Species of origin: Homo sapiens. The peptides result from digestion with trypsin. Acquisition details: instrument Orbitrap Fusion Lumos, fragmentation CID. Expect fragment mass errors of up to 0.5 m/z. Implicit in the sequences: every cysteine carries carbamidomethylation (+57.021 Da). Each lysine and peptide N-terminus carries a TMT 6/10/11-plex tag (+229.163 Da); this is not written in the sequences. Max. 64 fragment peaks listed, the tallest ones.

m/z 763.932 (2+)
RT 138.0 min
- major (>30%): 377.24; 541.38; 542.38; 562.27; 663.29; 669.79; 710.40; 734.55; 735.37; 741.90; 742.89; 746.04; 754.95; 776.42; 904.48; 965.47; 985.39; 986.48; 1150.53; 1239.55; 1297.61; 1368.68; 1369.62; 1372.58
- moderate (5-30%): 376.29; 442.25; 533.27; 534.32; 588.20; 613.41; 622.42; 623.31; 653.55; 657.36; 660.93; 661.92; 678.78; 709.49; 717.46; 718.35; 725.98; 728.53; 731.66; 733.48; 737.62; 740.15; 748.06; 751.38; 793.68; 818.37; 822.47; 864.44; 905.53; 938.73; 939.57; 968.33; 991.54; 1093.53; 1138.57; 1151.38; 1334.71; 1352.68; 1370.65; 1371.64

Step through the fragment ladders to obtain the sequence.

Precursor m/z 763.932 at 2+ works out to 1525.849 Da neutral mass.

y-ion ladder, read starting at the C-terminus, from H2O plus a proton (19.018):
y 623.31: +604.29 = residues not identified by this step
y 751.38: +128.07 = Q
y 864.44: +113.06 = L/I
y 965.47: +101.03 = T
y 1093.53: +128.06 = Q
y 1150.53: +57.00 = G
The whole peptide (MH+) lies 376.33 above the last y ion, matching F with the terminal +229.16

b ions, from the N-terminus, starting at a proton (1.007):
b1 377.24: +376.23 = F with the terminal +229.16
b3 562.27: +185.03 = perhaps A + N, or G + Q (order unknown)
b4 663.29: +101.02 = T
b5 776.42: +113.13 = L/I
b6 904.48: +128.06 = Q
b7 991.54: +87.06 = S
b8 1138.57: +147.03 = F
b9 1239.55: +100.98 = T
b10 1352.68: +113.13 = L/I
MH+ - H2O - last b ion: 156.17 = R

It matches FGQTIQSFTLR, which is 1525.846 Da by calculation. These steps cannot tell L from I.

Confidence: 99%
Marked peaks:
- y10, 1150.53
- parent-H2O(2+), 754.95
- b6, 904.48
- b5, 776.42
- y8, 965.47
- b4, 663.29
- b3, 562.27
- b9, 1239.55
- b1, 377.24
- y6, 751.38
- y6(2+), 376.29
- b10, 1352.68
- y7, 864.44
- b10-H2O, 1334.71
- b8, 1138.57
- y9, 1093.53
- b7, 991.54
- y5, 623.31
- a3, 534.32
- b6 isotope, 905.53
- y10 isotope, 1151.38